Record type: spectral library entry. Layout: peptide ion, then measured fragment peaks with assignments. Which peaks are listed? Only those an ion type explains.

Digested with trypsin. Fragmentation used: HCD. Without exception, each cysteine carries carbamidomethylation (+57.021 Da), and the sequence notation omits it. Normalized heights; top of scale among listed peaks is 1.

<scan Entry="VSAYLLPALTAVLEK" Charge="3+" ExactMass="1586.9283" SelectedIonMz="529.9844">
<peak_list>
  <Peak mz="129.103" intensity="0.28" annotation="y(1)-H2O"/>
  <Peak mz="130.086" intensity="0.17" annotation="y(1)-NH3"/>
  <Peak mz="136.076" intensity="1.00" annotation="Y immonium"/>
  <Peak mz="147.112" intensity="0.30" annotation="y(1)"/>
  <Peak mz="159.113" intensity="0.16" annotation="a(2)"/>
  <Peak mz="169.097" intensity="0.69" annotation="b(2)-H2O"/>
  <Peak mz="173.093" intensity="0.10" annotation="int TA"/>
  <Peak mz="187.108" intensity="0.14" annotation="b(2)"/>
  <Peak mz="207.113" intensity="0.14" annotation="int AY-CO"/>
  <Peak mz="227.176" intensity="0.13" annotation="int LL"/>
  <Peak mz="235.108" intensity="0.21" annotation="int AY"/>
  <Peak mz="240.135" intensity="0.32" annotation="b(3)-H2O"/>
  <Peak mz="243.134" intensity="0.09" annotation="int LE"/>
  <Peak mz="249.160" intensity="0.14" annotation="int YL-CO"/>
  <Peak mz="258.145" intensity="0.37" annotation="b(3)"/>
  <Peak mz="272.161" intensity="0.22" annotation="int TAV"/>
  <Peak mz="276.156" intensity="0.26" annotation="y(2)"/>
  <Peak mz="277.155" intensity="0.17" annotation="int YL"/>
  <Peak mz="282.182" intensity="0.26" annotation="int LPA"/>
  <Peak mz="284.197" intensity="0.09" annotation="int AVL"/>
  <Peak mz="304.131" intensity="0.17" annotation="int SAY-H2O"/>
  <Peak mz="322.140" intensity="0.65" annotation="int SAY"/>
  <Peak mz="348.194" intensity="0.16" annotation="int AYL"/>
  <Peak mz="371.230" intensity="0.12" annotation="y(3)-H2O"/>
  <Peak mz="383.231" intensity="0.10" annotation="int PALT"/>
  <Peak mz="385.244" intensity="0.18" annotation="int LTAV"/>
  <Peak mz="389.239" intensity="0.48" annotation="y(3)"/>
  <Peak mz="393.216" intensity="0.17" annotation="a(4)"/>
  <Peak mz="421.207" intensity="0.17" annotation="b(4)"/>
  <Peak mz="435.224" intensity="0.50" annotation="int SAYL"/>
  <Peak mz="454.266" intensity="0.21" annotation="int PALTA"/>
  <Peak mz="462.282" intensity="0.14" annotation="y(9)-H2O++"/>
  <Peak mz="471.290" intensity="0.32" annotation="y(9)++"/>
  <Peak mz="488.313" intensity="0.29" annotation="y(4)"/>
  <Peak mz="506.298" intensity="0.17" annotation="a(5)"/>
  <Peak mz="516.280" intensity="0.11" annotation="b(5)-H2O"/>
  <Peak mz="534.293" intensity="0.20" annotation="b(5)"/>
  <Peak mz="553.336" intensity="0.19" annotation="int PALTAV"/>
  <Peak mz="559.347" intensity="0.36" annotation="y(5)"/>
  <Peak mz="647.373" intensity="0.15" annotation="b(6)"/>
  <Peak mz="660.397" intensity="0.53" annotation="y(6)"/>
  <Peak mz="773.483" intensity="0.65" annotation="y(7)"/>
  <Peak mz="844.513" intensity="0.36" annotation="y(8)"/>
  <Peak mz="923.556" intensity="0.15" annotation="y(9)-H2O"/>
  <Peak mz="941.570" intensity="0.55" annotation="y(9)"/>
</peak_list>
</scan>
Match confidence: very high

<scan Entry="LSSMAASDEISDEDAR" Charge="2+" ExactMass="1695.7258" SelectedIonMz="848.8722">
<peak_list>
  <Peak mz="173.129" intensity="0.14" annotation="a(2)"/>
  <Peak mz="175.119" intensity="0.26" annotation="y(1)"/>
  <Peak mz="183.113" intensity="0.13" annotation="b(2)-H2O"/>
  <Peak mz="201.124" intensity="0.18" annotation="b(2)"/>
  <Peak mz="219.080" intensity="0.13" annotation="int SM"/>
  <Peak mz="246.157" intensity="0.60" annotation="y(2)"/>
  <Peak mz="270.145" intensity="0.44" annotation="b(3)-H2O"/>
  <Peak mz="288.155" intensity="0.16" annotation="b(3)"/>
  <Peak mz="290.118" intensity="0.15" annotation="int SMA"/>
  <Peak mz="377.148" intensity="0.23" annotation="int SSMA"/>
  <Peak mz="490.227" intensity="0.36" annotation="b(5)"/>
  <Peak mz="692.281" intensity="0.54" annotation="y(6)"/>
  <Peak mz="805.373" intensity="0.34" annotation="y(7)"/>
  <Peak mz="934.415" intensity="0.35" annotation="y(8)"/>
  <Peak mz="1049.437" intensity="0.44" annotation="y(9)"/>
  <Peak mz="1136.472" intensity="1.00" annotation="y(10)"/>
  <Peak mz="1207.504" intensity="0.91" annotation="b(12)"/>
  <Peak mz="1278.546" intensity="0.62" annotation="y(12)"/>
</peak_list>
</scan>
Match confidence: very high